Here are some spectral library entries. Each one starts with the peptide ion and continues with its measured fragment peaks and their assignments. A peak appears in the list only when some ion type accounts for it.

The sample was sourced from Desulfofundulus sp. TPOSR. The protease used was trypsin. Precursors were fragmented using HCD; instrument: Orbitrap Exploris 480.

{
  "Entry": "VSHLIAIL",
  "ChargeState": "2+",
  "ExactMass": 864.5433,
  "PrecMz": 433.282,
  "ions": {"132.103": [899, "y1"],"185.129": [50, "int(IA)"],"245.190": [94, "y2"],"324.169": [211, "b3"],"338.186": [72, "int(SHL)"],"409.261": [64, "a4"],"437.252": [292, "b4"],"550.339": [307, "b5"],"593.378": [136, "a6"],"603.365": [79, "b6-H2O"],"621.375": [1000, "b6"],"734.459": [139, "b7"]}
}
Chance of being right: 99%

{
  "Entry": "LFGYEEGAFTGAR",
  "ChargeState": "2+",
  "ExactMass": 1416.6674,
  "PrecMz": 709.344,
  "ions": {"120.081": [468, "imm. F"],"136.077": [220, "imm. Y"],"175.120": [157, "y1"],"233.166": [583, "a2"],"261.161": [276, "b2"],"318.184": [202, "b3"],"404.228": [102, "y4"],"551.303": [110, "y5"],"622.334": [95, "y6"],"679.357": [522, "y7"],"808.397": [545, "y8"],"937.436": [478, "y9"],"1100.514": [157, "y10"],"1157.527": [1000, "y11"]}
}
Chance of being right: 99%

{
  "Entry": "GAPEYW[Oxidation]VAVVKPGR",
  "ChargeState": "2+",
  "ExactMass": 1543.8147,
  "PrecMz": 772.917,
  "ions": {"101.072": [61, "a2"],"136.076": [80, "imm. Y"],"175.120": [109, "y1"],"199.109": [83, "int(PE-CO)"],"226.120": [47, "b3"],"227.104": [359, "int(PE)"],"329.194": [483, "y3"],"355.164": [60, "b4"],"366.145": [77, "int(YW[Oxidation])"],"390.168": [218, "int(PEY)"],"457.291": [292, "y4"],"490.230": [65, "a5"],"514.303": [77, "y9++"],"518.225": [73, "b5"],"556.358": [299, "y5"],"592.240": [165, "int(PEYW[Oxidation])"],"595.842": [149, "y10++"],"655.428": [315, "y6"],"660.361": [50, "y11++"],"692.309": [83, "a6"],"708.888": [720, "y12++"],"709.390": [1000, "y12++ isotope"],"720.300": [82, "b6"],"726.465": [774, "y7"],"762.349": [120, "int(PEYW[Oxidation]VA)"],"819.373": [79, "b7"],"825.535": [466, "y8"],"890.409": [57, "b8"],"989.482": [66, "b9"],"1027.608": [426, "y9"],"1088.556": [53, "b10"],"1190.675": [200, "y10"],"1319.714": [73, "y11"],"1320.724": [103, "y11 isotope"]}
}
Chance of being right: 90%